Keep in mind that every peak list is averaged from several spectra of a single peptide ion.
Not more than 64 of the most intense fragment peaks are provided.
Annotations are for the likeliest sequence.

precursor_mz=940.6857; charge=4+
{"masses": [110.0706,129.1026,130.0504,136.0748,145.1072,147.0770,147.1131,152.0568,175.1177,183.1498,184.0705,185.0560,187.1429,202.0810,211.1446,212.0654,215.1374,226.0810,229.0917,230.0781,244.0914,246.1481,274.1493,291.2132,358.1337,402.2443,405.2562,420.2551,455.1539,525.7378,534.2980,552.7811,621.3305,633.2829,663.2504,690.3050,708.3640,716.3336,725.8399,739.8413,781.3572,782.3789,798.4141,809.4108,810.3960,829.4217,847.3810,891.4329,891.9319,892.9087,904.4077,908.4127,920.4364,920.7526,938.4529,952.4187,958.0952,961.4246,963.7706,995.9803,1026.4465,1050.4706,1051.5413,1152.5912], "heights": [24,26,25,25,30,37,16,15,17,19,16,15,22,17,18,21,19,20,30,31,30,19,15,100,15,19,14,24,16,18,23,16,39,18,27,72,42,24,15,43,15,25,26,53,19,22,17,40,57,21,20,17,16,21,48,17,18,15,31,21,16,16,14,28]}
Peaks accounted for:
mz,ion
145.1072,cleaved tag
184.0705,internal SN-H2O
187.1429,internal IT-CO
202.0810,internal SN
215.1374,internal IT
226.0810,internal NE-H2O
229.0917,internal NN
230.0781,internal ND
244.0914,internal NE
274.1493,b(1)
291.2132,y(1)
358.1337,internal NNE
402.2443,y(2)-H2O
420.2551,y(2)
525.7378,b(6)++
534.2980,y(3)
621.3305,y(4)
633.2829,b(8)++
663.2504,b(4)
690.3050,b(9)++
708.3640,y(5)
739.8413,b(10)++
781.3572,b(11)-H2O++
809.4108,y(6)
847.3810,b(12)++
904.4077,b(13)++
920.4364,y(7)-H2O
938.4529,y(7)
952.4187,b(14)-H2O++
961.4246,b(14)++
1050.4706,b(6)
1051.5413,y(8)
1152.5912,y(9)
Proposed sequence: [iTRAQ4plex]-EC[Carbamidomethyl]NDK[iTRAQ4plex]DTNNVTNNNESNQDITLETSSNEK[iTRAQ4plex]
Certainty: near certain
Modifications: an iTRAQ 4-plex tag on the N-terminus, carbamidomethylation on C2, an iTRAQ 4-plex tag on K5 and an iTRAQ 4-plex tag on K29; Order not fixed by the main ion series: C2-D4, K5-D6, T7-N8, T11-N12, E15-I20

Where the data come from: Sample origin: Plasmodium falciparum. MS2 fragmentation method: HCD.